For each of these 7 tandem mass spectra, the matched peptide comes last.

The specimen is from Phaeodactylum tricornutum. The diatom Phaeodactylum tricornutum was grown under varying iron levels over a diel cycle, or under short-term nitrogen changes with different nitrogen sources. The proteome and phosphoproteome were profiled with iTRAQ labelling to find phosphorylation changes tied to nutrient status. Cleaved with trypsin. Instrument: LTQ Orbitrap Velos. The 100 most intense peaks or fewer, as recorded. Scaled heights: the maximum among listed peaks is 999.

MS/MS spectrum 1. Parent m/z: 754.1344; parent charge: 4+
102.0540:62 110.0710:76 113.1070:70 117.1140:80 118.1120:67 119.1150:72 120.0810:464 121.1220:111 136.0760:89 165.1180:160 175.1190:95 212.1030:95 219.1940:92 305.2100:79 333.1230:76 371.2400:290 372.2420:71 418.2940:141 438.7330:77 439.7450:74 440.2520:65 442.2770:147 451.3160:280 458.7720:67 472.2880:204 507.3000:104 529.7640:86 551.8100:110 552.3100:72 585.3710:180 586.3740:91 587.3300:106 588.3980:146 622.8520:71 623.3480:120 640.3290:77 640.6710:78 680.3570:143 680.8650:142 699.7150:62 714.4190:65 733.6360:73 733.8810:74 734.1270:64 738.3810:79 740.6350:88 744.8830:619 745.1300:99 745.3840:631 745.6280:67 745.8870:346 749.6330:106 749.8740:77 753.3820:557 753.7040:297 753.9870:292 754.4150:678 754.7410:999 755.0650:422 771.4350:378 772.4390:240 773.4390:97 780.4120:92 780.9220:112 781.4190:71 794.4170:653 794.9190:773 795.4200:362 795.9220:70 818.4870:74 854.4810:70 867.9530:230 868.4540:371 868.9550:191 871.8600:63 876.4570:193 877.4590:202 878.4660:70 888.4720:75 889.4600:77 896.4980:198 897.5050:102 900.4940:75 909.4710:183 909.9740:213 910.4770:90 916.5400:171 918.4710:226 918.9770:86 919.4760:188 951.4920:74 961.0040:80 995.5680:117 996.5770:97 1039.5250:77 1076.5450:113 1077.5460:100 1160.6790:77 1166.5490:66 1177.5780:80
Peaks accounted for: y1 +R = 175.1190, y3 +PV = 371.2400, y4 +T = 472.2880, y5 +L = 585.3710, y6 +E = 714.4190, y7 +G = 771.4350, y8 +M[Oxidation] = 918.4710, y10 +GT = 1076.5450, y11 +T = 1177.5780, b1 +[iTRAQ8plex]-I = 418.2940, b5 = 818.4870, b7++ +FH = 551.8100, b8++ +A = 587.3300, b9++ +A = 622.8520, b10++ +D = 680.3570, b11++ +E = 744.8830, b12++ +V = 794.4170, b13++ +F = 867.9530, y10-H2O++ = 529.7640, b14-H2O++ = 909.4710, p-NH3++++ = 749.6330, E immonium = 102.0540, H immonium = 110.0710, cleaved tag = 305.2100, reporter = 113.1070, reporter = 117.1140, reporter = 118.1120, reporter = 119.1150, reporter = 121.1220, y3 iso1 = 372.2420, b7++ iso1 = 552.3100, y5 iso1 = 586.3740, b9++ iso1 = 623.3480, b10++ iso1 = 680.8650, b11++ iso1 = 745.3840, b11++ iso2 = 745.8870, y7 iso1 = 772.4390, y7 iso2 = 773.4390, b12++ iso1 = 794.9190, b12++ iso2 = 795.4200, b12++ iso3 = 795.9220, b13++ iso1 = 868.4540, b13++ iso2 = 868.9550, b14-H2O++ iso1 = 909.9740, b14-H2O++ iso2 = 910.4770, y8 iso1 = 919.4760, y10 iso1 = 1077.5460
Sequences that fit:
* [iTRAQ8plex]-ISLAEFHAADEVFTTGTM[Oxidation]GELTPVR as its M+1 isotope (prob. 0.99)
PTMs: an iTRAQ 8-plex tag on the N-terminus and oxidation on M18
Monoisotopic mass: 3011.5217 Da
Share of listed intensity explained: 52%
Backbone bonds with an ion: 18 of 24
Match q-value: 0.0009
Organism: Phaeodactylum tricornutum

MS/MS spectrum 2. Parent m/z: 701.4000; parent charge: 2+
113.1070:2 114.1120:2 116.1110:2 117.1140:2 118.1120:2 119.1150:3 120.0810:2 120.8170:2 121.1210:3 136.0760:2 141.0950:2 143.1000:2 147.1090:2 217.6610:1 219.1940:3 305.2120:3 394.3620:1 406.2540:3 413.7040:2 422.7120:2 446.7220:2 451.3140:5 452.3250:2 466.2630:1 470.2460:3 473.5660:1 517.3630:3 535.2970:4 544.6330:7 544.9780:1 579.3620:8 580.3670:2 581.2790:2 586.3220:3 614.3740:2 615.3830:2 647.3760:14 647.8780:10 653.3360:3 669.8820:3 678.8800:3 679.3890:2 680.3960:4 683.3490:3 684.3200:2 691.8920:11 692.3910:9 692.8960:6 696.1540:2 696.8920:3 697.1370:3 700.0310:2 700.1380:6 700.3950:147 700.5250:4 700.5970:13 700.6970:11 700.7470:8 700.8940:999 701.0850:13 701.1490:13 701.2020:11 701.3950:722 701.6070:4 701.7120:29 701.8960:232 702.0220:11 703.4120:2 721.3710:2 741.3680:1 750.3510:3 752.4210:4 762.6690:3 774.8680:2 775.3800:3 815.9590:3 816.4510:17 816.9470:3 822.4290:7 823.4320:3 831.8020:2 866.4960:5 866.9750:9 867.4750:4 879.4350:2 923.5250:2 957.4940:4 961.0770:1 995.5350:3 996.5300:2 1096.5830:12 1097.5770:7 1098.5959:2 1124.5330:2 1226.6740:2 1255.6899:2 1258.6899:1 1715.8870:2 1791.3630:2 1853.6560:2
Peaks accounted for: y5 = 579.3620, y6 +T = 680.3960, y7 +W = 866.4960, y8 +E = 995.5350, b1 +[iTRAQ8plex]-T = 406.2540, b2 +E = 535.2970, b3 +W = 721.3710, b4 +T = 822.4290, b8 = 1226.6740, p-H2O++ = 691.8920, p++ = 700.8940, cleaved tag = 305.2120, reporter = 113.1070, reporter = 114.1120, reporter = 116.1110, reporter = 117.1140, reporter = 118.1120, reporter = 119.1150, reporter = 121.1210, y5 iso1 = 580.3670, p-H2O++ iso1 = 692.3910, p-H2O++ iso2 = 692.8960, b4 iso1 = 823.4320, y8 iso1 = 996.5300
Sequences that fit:
* [iTRAQ8plex]-TEWTPPPLR as its M+1 isotope (prob. 0.98)
PTMs: an iTRAQ 8-plex tag on the N-terminus
Monoisotopic mass: 1399.7767 Da
Share of listed intensity explained: 43%
Backbone bonds with an ion: 5 of 8
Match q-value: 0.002
Organism: Phaeodactylum tricornutum

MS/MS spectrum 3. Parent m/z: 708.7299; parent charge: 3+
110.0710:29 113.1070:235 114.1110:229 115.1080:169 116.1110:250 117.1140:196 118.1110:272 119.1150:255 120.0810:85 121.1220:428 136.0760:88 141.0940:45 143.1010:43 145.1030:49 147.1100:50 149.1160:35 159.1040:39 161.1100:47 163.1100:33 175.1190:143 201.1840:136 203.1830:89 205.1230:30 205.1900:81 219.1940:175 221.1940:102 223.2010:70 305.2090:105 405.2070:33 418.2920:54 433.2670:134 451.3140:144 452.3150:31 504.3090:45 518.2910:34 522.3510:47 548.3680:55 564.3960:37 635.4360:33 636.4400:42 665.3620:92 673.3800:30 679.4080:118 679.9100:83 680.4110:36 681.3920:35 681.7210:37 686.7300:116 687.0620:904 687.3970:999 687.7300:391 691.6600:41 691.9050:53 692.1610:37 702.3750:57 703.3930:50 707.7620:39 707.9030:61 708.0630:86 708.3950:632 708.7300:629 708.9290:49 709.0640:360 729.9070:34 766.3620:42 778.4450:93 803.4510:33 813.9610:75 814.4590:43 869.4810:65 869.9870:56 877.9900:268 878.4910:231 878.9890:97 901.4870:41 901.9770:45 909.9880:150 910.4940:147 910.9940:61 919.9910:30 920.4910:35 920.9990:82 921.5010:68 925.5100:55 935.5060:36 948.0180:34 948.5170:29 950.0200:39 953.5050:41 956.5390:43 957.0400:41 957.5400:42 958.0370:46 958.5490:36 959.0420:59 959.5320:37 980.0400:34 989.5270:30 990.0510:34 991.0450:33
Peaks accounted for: y1 +R = 175.1190, y3 +TE = 405.2070, y4 +L = 518.2910, y5 +F = 665.3620, y6 +L = 778.4450, y7 +F = 925.5100, y8++ +K[iTRAQ8plex] = 679.4080, b1 +[iTRAQ8plex]-Q = 433.2670, b2 +A = 504.3090, b4 +M[Oxidation]D = 766.3620, b6++ +K[iTRAQ8plex]F = 673.3800, b7++ +L = 729.9070, b8++ +F = 803.4510, b4-CH4SO = 702.3750, p-CH4SO+++ = 687.0620, p+++ = 708.3950, reporter = 113.1070, reporter = 114.1110, reporter = 115.1080, reporter = 116.1110, reporter = 117.1140, reporter = 118.1110, reporter = 119.1150, reporter = 121.1220, y8++ iso1 = 679.9100, y8++ iso2 = 680.4110, p-CH4SO+++ iso1 = 687.3970, p-CH4SO+++ iso2 = 687.7300, p+++ iso1 = 708.7300, p+++ iso2 = 709.0640
Sequences that fit:
* [iTRAQ8plex]-QAM[Oxidation]DK[iTRAQ8plex]FLFLTER as its M+1 isotope (prob. 0.99)
PTMs: an iTRAQ 8-plex tag on the N-terminus, oxidation on M3 and an iTRAQ 8-plex tag on K5
Monoisotopic mass: 2122.1706 Da
Share of listed intensity explained: 61%
Backbone bonds with an ion: 9 of 11
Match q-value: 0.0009
Organism: Phaeodactylum tricornutum

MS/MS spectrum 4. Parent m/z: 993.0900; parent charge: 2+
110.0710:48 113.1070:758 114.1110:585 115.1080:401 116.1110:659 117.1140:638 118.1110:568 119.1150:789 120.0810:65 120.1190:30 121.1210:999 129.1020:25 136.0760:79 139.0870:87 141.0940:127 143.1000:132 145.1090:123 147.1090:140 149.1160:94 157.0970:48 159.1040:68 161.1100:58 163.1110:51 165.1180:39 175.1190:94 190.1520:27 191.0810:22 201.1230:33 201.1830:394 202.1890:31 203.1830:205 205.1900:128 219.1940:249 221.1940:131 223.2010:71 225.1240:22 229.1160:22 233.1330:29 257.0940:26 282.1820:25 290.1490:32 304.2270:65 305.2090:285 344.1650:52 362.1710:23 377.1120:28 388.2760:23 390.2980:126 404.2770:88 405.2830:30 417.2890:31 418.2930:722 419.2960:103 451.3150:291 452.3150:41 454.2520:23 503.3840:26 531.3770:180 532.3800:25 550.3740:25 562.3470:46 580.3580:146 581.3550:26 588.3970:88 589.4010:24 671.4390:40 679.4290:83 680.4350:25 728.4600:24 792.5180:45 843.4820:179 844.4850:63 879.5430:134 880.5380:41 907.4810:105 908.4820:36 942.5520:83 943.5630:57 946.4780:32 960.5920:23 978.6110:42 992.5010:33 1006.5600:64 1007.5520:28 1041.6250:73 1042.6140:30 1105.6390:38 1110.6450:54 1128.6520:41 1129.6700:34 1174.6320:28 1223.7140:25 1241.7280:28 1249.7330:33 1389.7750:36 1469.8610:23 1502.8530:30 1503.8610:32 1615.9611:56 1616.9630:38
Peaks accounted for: y1 +K[iTRAQ8plex] = 451.3150, y2 +E = 580.3580, y3 +V = 679.4290, y4 +L = 792.5180, y5 +S = 879.5430, y6 +V = 978.6110, y9 +GDV = 1249.7330, b1 +[iTRAQ8plex]-I = 418.2930, b2 +L = 531.3770, b3 +G = 588.3970, b6 +M[Oxidation]GD = 907.4810, b7 +V = 1006.5600, b8 +V = 1105.6390, y2-H2O = 562.3470, y6-H2O = 960.5920, b4-CH4SO = 671.4390, b5-CH4SO = 728.4600, b6-CH4SO = 843.4820, b7-CH4SO = 942.5520, b8-CH4SO = 1041.6250, b9-CH4SO = 1128.6520, b9-H2O = 1174.6320, a1 = 390.2980, a2 = 503.3840, GM[Oxidation]GD internal = 377.1120, cleaved tag = 305.2090, reporter = 113.1070, reporter = 114.1110, reporter = 115.1080, reporter = 116.1110, reporter = 117.1140, reporter = 118.1110, reporter = 119.1150, reporter = 120.1190, reporter = 121.1210, b1 iso1 = 419.2960, y1 iso1 = 452.3150, b2 iso1 = 532.3800, b3 iso1 = 589.4010, y3 iso1 = 680.4350, b6-CH4SO iso1 = 844.4850, b6 iso1 = 908.4820, b7-CH4SO iso1 = 943.5630
Sequences that fit:
* [iTRAQ8plex]-ILGM[Oxidation]GDVVSLVEK[iTRAQ8plex] as its M+1 isotope (prob. 0.99)
PTMs: an iTRAQ 8-plex tag on the N-terminus, oxidation on M4 and an iTRAQ 8-plex tag on K13
Monoisotopic mass: 1983.1536 Da
Share of listed intensity explained: 71%
Backbone bonds with an ion: 11 of 12
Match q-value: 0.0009
Organism: Phaeodactylum tricornutum

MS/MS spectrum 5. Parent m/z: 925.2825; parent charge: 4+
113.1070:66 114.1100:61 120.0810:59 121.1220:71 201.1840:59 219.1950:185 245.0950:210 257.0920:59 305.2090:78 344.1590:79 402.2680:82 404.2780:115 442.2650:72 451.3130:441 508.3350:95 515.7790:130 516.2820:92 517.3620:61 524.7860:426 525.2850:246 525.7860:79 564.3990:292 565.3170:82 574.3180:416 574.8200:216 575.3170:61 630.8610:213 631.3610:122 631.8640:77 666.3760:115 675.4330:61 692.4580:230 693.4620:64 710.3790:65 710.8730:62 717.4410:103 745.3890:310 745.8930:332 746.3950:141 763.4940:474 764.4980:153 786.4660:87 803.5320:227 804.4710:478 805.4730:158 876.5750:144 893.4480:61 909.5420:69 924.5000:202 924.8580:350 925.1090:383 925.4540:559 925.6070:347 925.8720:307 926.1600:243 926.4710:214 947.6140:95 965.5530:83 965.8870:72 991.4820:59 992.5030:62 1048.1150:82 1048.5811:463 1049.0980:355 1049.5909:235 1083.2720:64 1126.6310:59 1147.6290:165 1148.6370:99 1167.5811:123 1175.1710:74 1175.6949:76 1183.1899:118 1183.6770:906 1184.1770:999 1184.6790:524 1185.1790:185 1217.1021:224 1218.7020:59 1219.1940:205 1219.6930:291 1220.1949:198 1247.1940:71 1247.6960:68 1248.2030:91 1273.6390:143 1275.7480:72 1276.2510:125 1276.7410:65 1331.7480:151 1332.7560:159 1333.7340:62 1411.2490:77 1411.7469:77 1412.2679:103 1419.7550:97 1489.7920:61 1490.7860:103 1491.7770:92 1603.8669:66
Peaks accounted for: y1 +K[iTRAQ8plex] = 451.3130, y2 +L = 564.3990, y3 +Q = 692.4580, y4 +A = 763.4940, y5 +I = 876.5750, y6 +A = 947.6140, y9 +QQE = 1332.7560, y15++ = 1183.6770, y16++ +A = 1219.1940, y17++ +L = 1275.7480, b1 +[iTRAQ8plex]-V = 404.2780, b2 +I = 517.3620, b4 +EA = 717.4410, b5 +S = 804.4710, b8 +PM[Oxidation]V = 1147.6290, b10 +LA = 1331.7480, b15++ = 1126.6310, b17++ +LQ = 1247.1940, b20++ +QEA = 1411.2490, y3-NH3 = 675.4330, y15-NH3++ = 1175.1710, b5-H2O = 786.4660, PM[Oxidation] internal = 245.0950, cleaved tag = 305.2090, reporter = 113.1070, reporter = 114.1100, reporter = 121.1220, y3 iso1 = 693.4620, y4 iso1 = 764.4980, b5 iso1 = 805.4730, b8 iso1 = 1148.6370, y15++ iso1 = 1184.1770, y15++ iso2 = 1184.6790, y15++ iso3 = 1185.1790, y16++ iso1 = 1219.6930, y16++ iso2 = 1220.1949, b17++ iso1 = 1247.6960, b17++ iso2 = 1248.2030, y17++ iso1 = 1276.2510, b20++ iso1 = 1411.7469
Sequences that fit:
* [iTRAQ8plex]-VIEASPM[Oxidation]VLAPFDK[iTRAQ8plex]ELQQEAIAQLK[iTRAQ8plex] as its M+1 isotope (prob. 0.95)
PTMs: an iTRAQ 8-plex tag on the N-terminus, oxidation on M7, an iTRAQ 8-plex tag on K14 and an iTRAQ 8-plex tag on K25
Monoisotopic mass: 3696.0940 Da
Share of listed intensity explained: 45%
Backbone bonds with an ion: 16 of 24
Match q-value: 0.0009
Organism: Phaeodactylum tricornutum

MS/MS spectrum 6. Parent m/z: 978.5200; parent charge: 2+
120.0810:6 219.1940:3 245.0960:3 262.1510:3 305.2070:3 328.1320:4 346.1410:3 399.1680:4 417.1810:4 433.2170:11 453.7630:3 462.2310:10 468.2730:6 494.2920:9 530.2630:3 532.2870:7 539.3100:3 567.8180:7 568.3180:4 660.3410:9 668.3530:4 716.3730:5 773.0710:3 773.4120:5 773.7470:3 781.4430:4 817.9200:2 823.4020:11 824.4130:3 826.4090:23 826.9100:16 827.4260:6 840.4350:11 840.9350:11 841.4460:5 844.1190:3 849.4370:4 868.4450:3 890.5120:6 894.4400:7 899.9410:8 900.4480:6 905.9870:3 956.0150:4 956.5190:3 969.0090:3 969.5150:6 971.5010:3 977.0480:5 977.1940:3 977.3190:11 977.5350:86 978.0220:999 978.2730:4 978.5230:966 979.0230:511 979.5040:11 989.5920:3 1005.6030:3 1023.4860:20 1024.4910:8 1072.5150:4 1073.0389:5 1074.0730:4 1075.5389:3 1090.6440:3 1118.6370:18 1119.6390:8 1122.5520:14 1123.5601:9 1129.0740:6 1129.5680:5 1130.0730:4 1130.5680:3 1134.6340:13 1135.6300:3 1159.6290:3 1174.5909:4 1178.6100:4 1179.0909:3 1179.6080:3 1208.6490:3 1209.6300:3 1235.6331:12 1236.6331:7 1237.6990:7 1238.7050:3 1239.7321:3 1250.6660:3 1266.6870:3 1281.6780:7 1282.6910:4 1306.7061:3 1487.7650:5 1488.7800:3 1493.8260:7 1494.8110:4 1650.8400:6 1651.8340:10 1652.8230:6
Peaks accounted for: y2 +SR = 262.1510, y4 +GN = 433.2170, y5 +V = 532.2870, y6 +Q = 660.3410, y7 +Y = 823.4020, y8 +A = 894.4400, y9 +E = 1023.4860, y10 +V = 1122.5520, y11 +L = 1235.6331, p-H2O++ = 969.5150, AYQV internal = 462.2310, y9 iso1 = 1024.4910, y10 iso1 = 1123.5601, y11 iso1 = 1236.6331
Sequences that fit:
* [iTRAQ8plex]-PM[Oxidation]TALVEAYQVGNSR (prob. 0.95)
* [iTRAQ8plex]-P[Oxidation]MTALVEAYQVGNSR (prob. 0.05)
The doubt is over which residue is modified.
PTMs: an iTRAQ 8-plex tag on the N-terminus and oxidation on M2
Monoisotopic mass: 1955.0089 Da
Share of listed intensity explained: 4%
Backbone bonds with an ion: 9 of 14
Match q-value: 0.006
Organism: Phaeodactylum tricornutum
Cleavage: one end was not made by the enzyme

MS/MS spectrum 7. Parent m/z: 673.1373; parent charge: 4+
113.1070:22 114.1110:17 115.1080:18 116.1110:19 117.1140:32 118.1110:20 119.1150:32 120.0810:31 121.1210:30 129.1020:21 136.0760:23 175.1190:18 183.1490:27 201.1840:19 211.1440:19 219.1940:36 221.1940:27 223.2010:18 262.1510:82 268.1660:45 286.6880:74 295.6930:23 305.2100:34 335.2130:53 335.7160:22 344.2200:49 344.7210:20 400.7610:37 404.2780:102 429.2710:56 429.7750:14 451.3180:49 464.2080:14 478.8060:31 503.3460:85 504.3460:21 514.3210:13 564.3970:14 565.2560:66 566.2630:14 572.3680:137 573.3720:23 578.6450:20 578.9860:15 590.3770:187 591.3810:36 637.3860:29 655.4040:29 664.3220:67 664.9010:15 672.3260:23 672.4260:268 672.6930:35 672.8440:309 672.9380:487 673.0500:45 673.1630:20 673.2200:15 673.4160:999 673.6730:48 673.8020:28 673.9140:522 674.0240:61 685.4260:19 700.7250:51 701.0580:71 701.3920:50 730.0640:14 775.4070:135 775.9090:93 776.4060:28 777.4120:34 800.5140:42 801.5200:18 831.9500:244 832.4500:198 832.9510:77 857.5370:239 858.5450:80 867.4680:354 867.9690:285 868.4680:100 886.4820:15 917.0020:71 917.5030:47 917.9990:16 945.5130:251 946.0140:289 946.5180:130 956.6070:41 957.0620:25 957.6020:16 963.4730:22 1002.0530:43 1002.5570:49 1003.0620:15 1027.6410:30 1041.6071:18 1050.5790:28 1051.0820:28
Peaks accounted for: y1 +R = 175.1190, y2 +S = 262.1510, y4 +SD = 464.2080, y5 +T = 565.2560, y6 +V = 664.3220, y7 +I = 777.4120, y9 +GE = 963.4730, y12++ +D[Dehydrated]GK[iTRAQ8plex] = 775.4070, y13++ +I = 831.9500, y14++ +A = 867.4680, y14+++ = 578.6450, y15++ +V = 917.0020, y16++ +G = 945.5130, y17++ +L = 1002.0530, y18++ +P = 1050.5790, y18+++ = 700.7250, b1 +[iTRAQ8plex]-V = 404.2780, b2 +V = 503.3460, b3 +S = 590.3770, b5 +PL = 800.5140, b6 +G = 857.5370, b7 +V = 956.6070, b8 +A = 1027.6410, b14++ = 957.0620, b3-H2O = 572.3680, PL-CO internal = 183.1490, PL internal = 211.1440, PLG internal = 268.1660, cleaved tag = 305.2100, reporter = 113.1070, reporter = 114.1110, reporter = 115.1080, reporter = 116.1110, reporter = 117.1140, reporter = 118.1110, reporter = 119.1150, reporter = 121.1210, b2 iso1 = 504.3460, y5 iso1 = 566.2630, b3-H2O iso1 = 573.3720, b3 iso1 = 591.3810, y18+++ iso1 = 701.0580, y18+++ iso2 = 701.3920, y12++ iso1 = 775.9090, y12++ iso2 = 776.4060, b5 iso1 = 801.5200, y13++ iso1 = 832.4500, y13++ iso2 = 832.9510, b6 iso1 = 858.5450, y14++ iso1 = 867.9690, y14++ iso2 = 868.4680, y15++ iso1 = 917.5030, y15++ iso2 = 917.9990, y16++ iso1 = 946.0140, y16++ iso2 = 946.5180, b7 iso1 = 957.6020, y17++ iso1 = 1002.5570, y17++ iso2 = 1003.0620, y18++ iso1 = 1051.0820
Sequences that fit:
* [iTRAQ8plex]-VVSPLGVAID[Dehydrated]GK[iTRAQ8plex]GEIVTSDSR (prob. 0.85)
PTMs: an iTRAQ 8-plex tag on the N-terminus, dehydration on D10 and an iTRAQ 8-plex tag on K12
Monoisotopic mass: 2688.5272 Da
Share of listed intensity explained: 55%
Backbone bonds with an ion: 16 of 20
Organism: Phaeodactylum tricornutum